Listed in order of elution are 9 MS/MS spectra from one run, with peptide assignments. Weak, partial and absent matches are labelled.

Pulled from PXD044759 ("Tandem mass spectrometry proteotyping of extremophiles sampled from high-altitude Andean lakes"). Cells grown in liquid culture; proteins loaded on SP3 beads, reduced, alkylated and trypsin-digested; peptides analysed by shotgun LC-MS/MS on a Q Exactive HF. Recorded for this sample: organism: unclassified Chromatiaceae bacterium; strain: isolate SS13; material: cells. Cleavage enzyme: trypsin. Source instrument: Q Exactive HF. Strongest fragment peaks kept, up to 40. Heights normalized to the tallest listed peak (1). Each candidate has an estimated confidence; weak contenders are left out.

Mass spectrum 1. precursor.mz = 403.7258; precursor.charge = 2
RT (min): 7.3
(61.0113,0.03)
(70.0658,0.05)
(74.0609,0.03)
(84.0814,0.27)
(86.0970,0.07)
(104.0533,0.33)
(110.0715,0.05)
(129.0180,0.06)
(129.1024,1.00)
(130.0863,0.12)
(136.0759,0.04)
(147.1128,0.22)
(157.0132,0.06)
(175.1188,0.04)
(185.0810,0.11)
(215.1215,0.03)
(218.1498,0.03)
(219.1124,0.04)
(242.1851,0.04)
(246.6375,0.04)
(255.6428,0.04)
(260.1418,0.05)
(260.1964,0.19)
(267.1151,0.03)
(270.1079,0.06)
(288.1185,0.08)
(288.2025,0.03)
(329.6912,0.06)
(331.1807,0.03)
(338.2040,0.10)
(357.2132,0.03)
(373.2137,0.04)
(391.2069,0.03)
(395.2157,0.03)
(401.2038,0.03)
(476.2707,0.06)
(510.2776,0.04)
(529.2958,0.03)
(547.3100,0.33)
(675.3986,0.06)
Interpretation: MKASELK (probable, 85%)
Precursor mass error: +0.3 ppm | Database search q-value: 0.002
Identified fragments: 129.1024 y1-H2O | 104.0533 immonium M | 547.3100 y5 | 84.0814 immonium K-NH3 | 147.1128 y1 | 260.1964 y2 | 130.0863 y1-NH3 | 338.2040 y6²⁺ | 288.1185 int ASE | 86.0970 immonium L/I | 329.6912 y6-NH3²⁺ | 270.1079 int ASE-H2O | 476.2707 y4 | 675.3986 y6 | 260.1418 b2 | 242.1851 y2-H2O | 529.2958 y5-H2O | 395.2157 prec-NH3²⁺ | 401.2038 int ASEL | 331.1807 b3

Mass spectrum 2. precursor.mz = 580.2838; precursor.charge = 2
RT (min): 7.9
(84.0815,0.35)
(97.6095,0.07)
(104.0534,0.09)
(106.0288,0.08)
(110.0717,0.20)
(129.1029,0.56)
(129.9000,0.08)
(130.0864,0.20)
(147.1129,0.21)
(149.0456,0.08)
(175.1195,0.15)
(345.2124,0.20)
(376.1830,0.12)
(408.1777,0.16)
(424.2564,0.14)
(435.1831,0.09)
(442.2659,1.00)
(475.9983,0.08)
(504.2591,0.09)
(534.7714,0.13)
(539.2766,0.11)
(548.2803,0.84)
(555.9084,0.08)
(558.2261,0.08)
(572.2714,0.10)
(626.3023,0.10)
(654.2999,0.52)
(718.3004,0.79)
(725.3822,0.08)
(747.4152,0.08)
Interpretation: M(+15.99)MRPGEPPTK (possible, 50%); alternatively MM(+15.99)RPGEPPTK (unlikely, 30%)
Localization is not certain.
Identified fragments, taking the likeliest candidate: 442.2659 y4 | 548.2803 prec-CH4SO²⁺ | 718.3004 b6 | 129.1029 y1-H2O | 654.2999 b6-CH4SO | 84.0815 immonium K-NH3 | 147.1129 y1 | 345.2124 y3 | 130.0864 y1-NH3 | 408.1777 b7²⁺ | 424.2564 y4-H2O | 435.1831 b3 | 104.0534 immonium M | 725.3822 y7

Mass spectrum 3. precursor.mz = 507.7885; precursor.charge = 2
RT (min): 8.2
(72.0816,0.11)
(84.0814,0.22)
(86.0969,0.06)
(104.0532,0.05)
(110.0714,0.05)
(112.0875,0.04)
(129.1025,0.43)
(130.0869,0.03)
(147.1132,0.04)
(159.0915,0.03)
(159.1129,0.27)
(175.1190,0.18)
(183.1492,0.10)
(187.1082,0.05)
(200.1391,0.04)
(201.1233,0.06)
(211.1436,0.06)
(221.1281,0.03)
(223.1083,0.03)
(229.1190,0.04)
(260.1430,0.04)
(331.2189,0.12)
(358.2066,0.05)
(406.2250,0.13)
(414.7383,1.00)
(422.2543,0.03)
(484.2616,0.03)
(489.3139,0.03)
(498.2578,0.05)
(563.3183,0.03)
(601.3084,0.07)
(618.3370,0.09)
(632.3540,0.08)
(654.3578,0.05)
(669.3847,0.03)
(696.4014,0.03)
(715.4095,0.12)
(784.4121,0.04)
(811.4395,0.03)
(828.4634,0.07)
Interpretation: SVPISAERR (possible, 55%)
Identified fragments: 414.7383 y7²⁺ | 159.1129 a2 | 175.1190 y1 | 406.2250 y7-NH3²⁺ | 331.2189 y2 | 72.0816 immonium V | 183.1492 int PI-CO | 618.3370 y5 | 601.3084 y5-NH3 | 828.4634 y7 | 86.0969 immonium L/I | 201.1233 int IS | 211.1436 int PI | 498.2578 int PISAE | 654.3578 int PISAER | 187.1082 b2 | 112.0875 immonium R-NH3 | 811.4395 y7-NH3

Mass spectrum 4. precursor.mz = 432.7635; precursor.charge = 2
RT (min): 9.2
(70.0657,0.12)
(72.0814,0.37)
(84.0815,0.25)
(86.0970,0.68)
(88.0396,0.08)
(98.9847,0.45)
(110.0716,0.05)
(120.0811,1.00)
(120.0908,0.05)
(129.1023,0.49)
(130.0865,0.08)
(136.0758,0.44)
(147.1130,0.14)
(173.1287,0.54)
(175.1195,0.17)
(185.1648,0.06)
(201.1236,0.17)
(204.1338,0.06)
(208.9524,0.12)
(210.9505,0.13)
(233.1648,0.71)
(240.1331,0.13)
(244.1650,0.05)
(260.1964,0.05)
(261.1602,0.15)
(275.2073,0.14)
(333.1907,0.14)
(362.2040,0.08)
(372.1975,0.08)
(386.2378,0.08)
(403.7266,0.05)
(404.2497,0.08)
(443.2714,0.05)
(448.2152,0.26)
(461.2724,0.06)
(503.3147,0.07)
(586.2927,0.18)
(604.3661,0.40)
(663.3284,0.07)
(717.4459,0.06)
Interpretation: FLTVEKK (probable, 95%)
Precursor mass error: +0.9 ppm | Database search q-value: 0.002
Identified fragments: 120.0811 immonium F | 233.1648 a2 | 86.0970 immonium L/I | 173.1287 int TV-CO | 129.1023 y1-H2O | 604.3661 y5 | 72.0814 immonium V | 84.0815 immonium K-NH3 | 201.1236 int TV | 261.1602 b2 | 275.2073 y2 | 147.1130 y1 | 130.0865 y1-NH3 | 362.2040 b3 | 386.2378 y3-H2O | 404.2497 y3 | 503.3147 y4 | 717.4459 y6 | 461.2724 b4 | 443.2714 b4-H2O

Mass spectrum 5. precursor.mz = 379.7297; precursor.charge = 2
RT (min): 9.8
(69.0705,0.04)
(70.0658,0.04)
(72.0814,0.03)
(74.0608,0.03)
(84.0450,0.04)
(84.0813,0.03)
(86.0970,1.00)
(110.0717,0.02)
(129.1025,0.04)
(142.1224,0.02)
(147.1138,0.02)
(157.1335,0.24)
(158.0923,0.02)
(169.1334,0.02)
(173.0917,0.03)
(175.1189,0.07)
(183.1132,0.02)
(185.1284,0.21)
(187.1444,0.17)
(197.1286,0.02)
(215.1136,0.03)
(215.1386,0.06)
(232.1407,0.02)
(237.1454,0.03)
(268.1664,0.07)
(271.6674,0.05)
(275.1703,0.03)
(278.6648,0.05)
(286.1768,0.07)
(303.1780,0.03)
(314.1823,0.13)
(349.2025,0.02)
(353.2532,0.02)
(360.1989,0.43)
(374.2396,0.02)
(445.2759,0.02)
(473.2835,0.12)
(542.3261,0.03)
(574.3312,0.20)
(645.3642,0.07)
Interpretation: IATLGAGR (confident, 98%)
Precursor mass error: +0.3 ppm | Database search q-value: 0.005
Identified fragments: 86.0970 immonium L/I | 360.1989 y4 | 157.1335 a2 | 185.1284 b2 | 574.3312 y6 | 187.1444 int TL-CO | 314.1823 y7-H2O²⁺ | 473.2835 y5 | 645.3642 y7 | 268.1664 b3-H2O | 286.1768 b3 | 175.1189 y1 | 215.1386 int TL | 278.6648 y6-H2O²⁺ | 215.1136 y2-NH3 | 74.0608 immonium T | 237.1454 y5²⁺ | 173.0917 int AT | 303.1780 y3 | 197.1286 int TL-H2O | 232.1407 y2 | 158.0923 y1-NH3

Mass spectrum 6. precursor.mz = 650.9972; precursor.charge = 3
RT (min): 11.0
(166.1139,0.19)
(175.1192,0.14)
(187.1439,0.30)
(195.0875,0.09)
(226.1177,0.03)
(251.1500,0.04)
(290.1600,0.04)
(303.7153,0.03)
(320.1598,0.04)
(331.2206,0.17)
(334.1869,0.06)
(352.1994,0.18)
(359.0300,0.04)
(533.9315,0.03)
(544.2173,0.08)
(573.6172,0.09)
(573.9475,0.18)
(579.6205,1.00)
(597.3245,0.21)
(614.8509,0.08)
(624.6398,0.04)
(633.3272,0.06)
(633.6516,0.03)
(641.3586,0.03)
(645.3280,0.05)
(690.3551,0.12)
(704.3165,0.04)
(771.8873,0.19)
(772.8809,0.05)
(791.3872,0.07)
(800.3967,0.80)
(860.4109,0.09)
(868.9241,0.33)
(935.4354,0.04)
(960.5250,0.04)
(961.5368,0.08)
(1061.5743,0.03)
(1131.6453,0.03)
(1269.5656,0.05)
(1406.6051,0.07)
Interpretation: TIHGYADKLSSNFADRR (probable, 90%)
Precursor mass error: -0.5 ppm | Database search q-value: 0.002
Identified fragments: 579.6205 y15³⁺ | 800.3967 y14²⁺ | 868.9241 y15²⁺ | 187.1439 a2 | 597.3245 y10²⁺ | 166.1139 y2²⁺ | 771.8873 y13²⁺ | 352.1994 b3 | 331.2206 y2 | 175.1192 y1 | 690.3551 y12²⁺ | 860.4109 y15-NH3²⁺ | 195.0875 int HG | 791.3872 y14-H2O²⁺ | 334.1869 b3-H2O | 645.3280 prec-NH3³⁺ | 935.4354 y8-NH3 | 251.1500 int IH | 533.9315 y14³⁺

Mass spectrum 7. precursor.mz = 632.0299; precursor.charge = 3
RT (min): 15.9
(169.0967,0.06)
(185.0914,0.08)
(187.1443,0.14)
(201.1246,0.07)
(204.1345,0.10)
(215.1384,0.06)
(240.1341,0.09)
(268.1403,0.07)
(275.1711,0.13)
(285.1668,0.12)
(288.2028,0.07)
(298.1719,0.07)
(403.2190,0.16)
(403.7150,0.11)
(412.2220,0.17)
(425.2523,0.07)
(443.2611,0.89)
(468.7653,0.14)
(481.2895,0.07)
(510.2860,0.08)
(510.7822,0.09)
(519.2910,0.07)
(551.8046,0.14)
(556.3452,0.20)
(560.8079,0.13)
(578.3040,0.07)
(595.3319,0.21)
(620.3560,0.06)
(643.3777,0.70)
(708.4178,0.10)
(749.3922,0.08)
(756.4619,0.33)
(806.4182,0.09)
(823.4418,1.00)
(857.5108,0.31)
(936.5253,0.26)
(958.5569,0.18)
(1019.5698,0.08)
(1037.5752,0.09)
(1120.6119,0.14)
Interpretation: QRPVNLDLTSISLPAAAK (possible, 50%); alternatively QRPVNLDLSTISLPAAAK (unlikely, 25%)
Two adjacent residues could be the other way round.
Identified fragments, taking the likeliest candidate: 823.4418 b7 | 857.5108 y9 | 936.5253 b8 | 595.3319 b5 | 958.5569 y10 | 412.2220 b7²⁺ | 403.2190 b7-H2O²⁺ | 468.7653 b8²⁺ | 187.1443 int LT-CO | 285.1668 b2 | 403.7150 b7-NH3²⁺ | 708.4178 b6 | 1037.5752 b9 | 510.7822 b9-NH3²⁺ | 240.1341 int PAA | 806.4182 b7-NH3 | 510.2860 b9-H2O²⁺ | 1019.5698 b9-H2O | 201.1246 y2-NH3 | 519.2910 b9²⁺ | 481.2895 b4 | 268.1403 b2-NH3 | 298.1719 b5²⁺ | 578.3040 b5-NH3 | 169.0967 int PA | 215.1384 int LT

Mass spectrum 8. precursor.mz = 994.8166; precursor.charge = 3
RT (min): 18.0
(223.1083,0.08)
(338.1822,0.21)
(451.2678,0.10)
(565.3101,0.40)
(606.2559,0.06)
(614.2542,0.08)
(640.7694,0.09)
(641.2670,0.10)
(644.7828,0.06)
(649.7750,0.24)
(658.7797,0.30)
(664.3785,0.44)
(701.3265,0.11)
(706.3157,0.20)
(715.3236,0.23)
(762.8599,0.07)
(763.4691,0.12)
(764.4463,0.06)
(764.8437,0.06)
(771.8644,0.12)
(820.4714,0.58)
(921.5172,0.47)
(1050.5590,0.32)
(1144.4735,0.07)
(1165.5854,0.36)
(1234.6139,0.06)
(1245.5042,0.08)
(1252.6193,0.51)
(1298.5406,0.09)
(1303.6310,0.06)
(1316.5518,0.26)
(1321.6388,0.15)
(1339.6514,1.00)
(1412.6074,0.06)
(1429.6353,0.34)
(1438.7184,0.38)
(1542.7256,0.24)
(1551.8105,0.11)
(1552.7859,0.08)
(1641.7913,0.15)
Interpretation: no reliable match

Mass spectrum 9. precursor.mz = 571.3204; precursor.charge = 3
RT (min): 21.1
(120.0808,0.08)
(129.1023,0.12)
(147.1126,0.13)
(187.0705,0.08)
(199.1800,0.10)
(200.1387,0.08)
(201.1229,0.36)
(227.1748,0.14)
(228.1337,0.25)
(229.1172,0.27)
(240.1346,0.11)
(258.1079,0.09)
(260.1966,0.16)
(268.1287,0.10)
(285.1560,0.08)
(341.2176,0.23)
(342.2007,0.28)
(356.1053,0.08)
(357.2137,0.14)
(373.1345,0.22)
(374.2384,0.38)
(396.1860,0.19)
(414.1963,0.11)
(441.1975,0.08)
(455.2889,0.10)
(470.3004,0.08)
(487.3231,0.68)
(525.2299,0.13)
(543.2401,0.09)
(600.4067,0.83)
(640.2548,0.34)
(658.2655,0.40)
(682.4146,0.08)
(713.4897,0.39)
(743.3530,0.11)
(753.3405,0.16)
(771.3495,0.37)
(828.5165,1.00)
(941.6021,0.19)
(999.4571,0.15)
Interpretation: EGVQEDIIDILLNLK (confident, 99%)
Precursor mass error: -0.6 ppm | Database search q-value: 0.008
Identified fragments: 828.5165 y7 | 600.4067 y5 | 487.3231 y4 | 658.2655 b6 | 713.4897 y6 | 374.2384 y3 | 771.3495 b7 | 201.1229 int DI-CO | 640.2548 b6-H2O | 342.2007 int DII | 229.1172 int DI | 228.1337 int VQ | 341.2176 int LLN | 373.1345 int QED | 396.1860 b4-H2O | 941.6021 y8 | 260.1966 y2 | 753.3405 b7-H2O | 999.4571 b9 | 227.1748 int II | 357.2137 y3-NH3 | 147.1126 y1 | 525.2299 b5-H2O | 129.1023 y1-H2O | 414.1963 b4 | 743.3530 a7 | 199.1800 int II-CO | 268.1287 b3-H2O | 258.1079 int QE | 543.2401 b5 | 470.3004 y4-NH3 | 187.0705 b2 | 285.1560 int GVQ | 200.1387 int VQ-CO